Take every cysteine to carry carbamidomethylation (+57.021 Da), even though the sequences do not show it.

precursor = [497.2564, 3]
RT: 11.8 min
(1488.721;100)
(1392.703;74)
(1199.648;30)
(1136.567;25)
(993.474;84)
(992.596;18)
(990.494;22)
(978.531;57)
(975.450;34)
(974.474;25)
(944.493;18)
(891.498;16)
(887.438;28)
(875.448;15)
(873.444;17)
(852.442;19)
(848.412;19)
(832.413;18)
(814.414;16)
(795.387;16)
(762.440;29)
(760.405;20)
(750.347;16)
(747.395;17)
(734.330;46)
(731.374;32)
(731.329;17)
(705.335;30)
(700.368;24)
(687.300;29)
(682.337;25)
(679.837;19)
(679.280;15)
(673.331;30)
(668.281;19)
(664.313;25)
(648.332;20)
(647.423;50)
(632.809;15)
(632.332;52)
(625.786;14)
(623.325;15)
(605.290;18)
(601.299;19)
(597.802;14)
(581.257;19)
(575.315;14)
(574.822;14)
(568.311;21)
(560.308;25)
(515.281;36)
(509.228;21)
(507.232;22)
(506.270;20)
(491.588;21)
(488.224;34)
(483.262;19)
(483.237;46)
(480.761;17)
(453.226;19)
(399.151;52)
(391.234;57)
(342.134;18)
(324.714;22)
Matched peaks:
- b3, 342.134
- y3, 391.234
- b4, 399.151
- y8-H2O 2+, 480.761
- precursor-NH3 3+, 491.588
- y10 2+, 574.822
- b6-H2O, 581.257
- y11-H2O 2+, 623.325
- y11 2+, 632.332
- y5, 647.423
- y6, 762.440
- y7, 891.498
- y8, 978.531
- y12, 1392.703
Potential peptides:
- PEDGLSEDKKPFK, probability 99%
Modified residues: none | Molecular formula: C66H104N16O23 | Theoretical neutral mass: 1488.7460 Da | Mass error: +0.9 ppm | Cleavages seen: 9 of 12 | Source protein: Caldesmon 1 (Cald1, E9QA15) | Neutral mass: 1488.747 Da

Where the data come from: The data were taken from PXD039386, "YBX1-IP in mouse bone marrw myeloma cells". The sample under study is from Mus musculus. Experimental condition: material: bone marrow myeloma cells; treatment: immunoprecipitation with anti-YBX1 antibody; extract: YBX1 immunoprecipitate, in-gel trypsin digest. The proteins were cleaved with trypsin. Instrument used: Q Exactive HF. Fragmentation used: CID.